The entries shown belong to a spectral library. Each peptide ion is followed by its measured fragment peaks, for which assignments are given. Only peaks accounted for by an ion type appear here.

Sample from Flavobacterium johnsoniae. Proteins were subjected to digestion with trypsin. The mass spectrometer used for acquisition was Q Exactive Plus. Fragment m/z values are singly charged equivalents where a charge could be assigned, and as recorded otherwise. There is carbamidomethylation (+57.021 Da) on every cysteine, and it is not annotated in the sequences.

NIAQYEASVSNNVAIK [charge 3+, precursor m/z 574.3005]
[
129.10   27 [y1-H2O],
130.09   18 [y1-NH3],
136.08   43 [Imm-Y],
143.12   30 [int(VA-CO)],
147.11   28 [y1],
159.11   21 [int(SV-CO)],
171.11   9 [int(VA)],
185.13   8 [int(IA)],
187.11   5 [int(SV)],
200.10   20 [int(AQ)],
200.14   61 [a2],
202.08   7 [int(SN)],
228.13   38 [b2],
260.20   11 [y2],
293.11   7 [int(YE)],
299.17   11 [b3],
328.16   7 [int(NNV)],
331.23   13 [y3],
415.19   7 [int(VSNN)],
427.23   12 [b4],
544.34   7 [y5],
590.30   13 [b5],
658.39   6 [y6],
719.34   9 [b6],
745.42   100 [y7],
773.33   5 [b7-NH3],
844.49   20 [y8],
931.52   16 [y9],
1002.55   13 [y10]
]
Probability correct: 99%